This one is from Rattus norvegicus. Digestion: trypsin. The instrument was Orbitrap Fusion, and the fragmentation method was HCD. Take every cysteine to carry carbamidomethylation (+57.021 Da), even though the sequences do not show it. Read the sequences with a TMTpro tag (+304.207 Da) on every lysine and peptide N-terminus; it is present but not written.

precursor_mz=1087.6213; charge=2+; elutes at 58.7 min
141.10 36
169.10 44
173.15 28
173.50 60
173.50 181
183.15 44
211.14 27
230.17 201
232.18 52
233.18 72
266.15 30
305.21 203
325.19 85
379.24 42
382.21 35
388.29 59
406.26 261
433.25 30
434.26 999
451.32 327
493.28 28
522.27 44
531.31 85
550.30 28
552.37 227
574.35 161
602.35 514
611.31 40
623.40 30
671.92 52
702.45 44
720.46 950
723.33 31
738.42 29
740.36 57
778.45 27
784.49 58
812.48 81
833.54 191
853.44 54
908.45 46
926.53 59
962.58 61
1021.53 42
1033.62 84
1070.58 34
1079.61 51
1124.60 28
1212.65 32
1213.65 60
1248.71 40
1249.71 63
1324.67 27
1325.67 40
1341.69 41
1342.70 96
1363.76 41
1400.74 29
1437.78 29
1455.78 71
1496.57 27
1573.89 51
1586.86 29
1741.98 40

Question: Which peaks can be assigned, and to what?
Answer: 451.32 -> y1, 552.37 -> y2, 623.40 -> y3, 720.46 -> y4, 833.54 -> y5, 962.58 -> y6, 1033.62 -> y7, 1248.71 -> y10, 738.42 -> y12++, 434.26 -> b1, 531.31 -> b2, 602.35 -> b3, 812.48 -> b5, 926.53 -> b6, 1070.58 -> b8, 1212.65 -> b10, 1341.69 -> b11, 702.45 -> y4-H2O, 1324.67 -> b11-NH3, 406.26 -> a1, 574.35 -> a3, 784.49 -> a5, 141.10 -> int(PA-CO), 169.10 -> int(PA), 183.15 -> int(PL-CO), 211.14 -> int(PL), 266.15 -> int(PAP), 325.19 -> int(PLN), 379.24 -> int(PAPL), 382.21 -> int(PLNG), 493.28 -> int(PAPLN), 550.30 -> int(PAPLNG), 305.21 -> intact tag, 1325.67 -> b11-NH3 isotope

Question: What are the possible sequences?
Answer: EPAPLNGSAAELPATK (prob. 99%)

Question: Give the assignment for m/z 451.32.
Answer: The peak at m/z 451.32 comes from y1, that is, the last residue (K), charge 1+.

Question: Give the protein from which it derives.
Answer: Paralemmin-1 (Palm, Q920Q0), residues 338 to 353.

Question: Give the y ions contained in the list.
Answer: y1, y2, y3, y4, y5, y6, y7, y10 and y12.

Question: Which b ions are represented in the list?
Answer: b1, b2, b3, b5, b6, b8, b10 and b11.